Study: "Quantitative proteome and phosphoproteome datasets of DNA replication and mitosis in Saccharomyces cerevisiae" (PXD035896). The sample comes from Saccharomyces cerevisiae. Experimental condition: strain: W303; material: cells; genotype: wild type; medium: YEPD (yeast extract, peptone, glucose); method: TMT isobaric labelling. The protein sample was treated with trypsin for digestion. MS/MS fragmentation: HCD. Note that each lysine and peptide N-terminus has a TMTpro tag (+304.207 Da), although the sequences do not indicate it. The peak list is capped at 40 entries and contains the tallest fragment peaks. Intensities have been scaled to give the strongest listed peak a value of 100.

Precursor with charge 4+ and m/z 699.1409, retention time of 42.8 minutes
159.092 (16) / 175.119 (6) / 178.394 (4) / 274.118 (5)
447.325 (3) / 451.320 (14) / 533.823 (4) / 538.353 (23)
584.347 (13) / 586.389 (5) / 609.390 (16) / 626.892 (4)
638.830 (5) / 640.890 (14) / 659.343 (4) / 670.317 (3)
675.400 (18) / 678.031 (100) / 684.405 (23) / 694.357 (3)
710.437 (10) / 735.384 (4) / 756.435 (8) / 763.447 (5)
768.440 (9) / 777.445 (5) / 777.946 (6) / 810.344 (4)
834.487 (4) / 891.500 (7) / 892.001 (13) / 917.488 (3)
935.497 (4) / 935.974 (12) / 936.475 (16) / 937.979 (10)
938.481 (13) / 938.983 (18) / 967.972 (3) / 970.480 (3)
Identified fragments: 451.320 -> y1 +K; 538.353 -> y2 +S; 609.390 -> y3 +A; 710.437 -> y4 +T; 533.823 -> b4 2+; 584.347 -> b5 2+ +T; 640.890 -> b6 2+ +I; 684.405 -> b7 2+ +S; 777.445 -> b8 2+ +W; 891.500 -> b10 2+ +LD; 675.400 -> b7-H2O 2+; 768.440 -> b8-H2O 2+; 159.092 -> imm(W); 777.946 -> b8 2+ isotope; 892.001 -> b10 2+ isotope
Top candidate: KAEETISWLDSNTTASK
Chance of being right: 99%
Monoisotopic mass: 2792.5378 Da; Mass error: -1.2 ppm; Cleavages seen: 10 of 16; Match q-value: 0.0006; Taxon: Saccharomyces cerevisiae; Residues the ladder does not order: K1-E4, L9-D10, S11-T13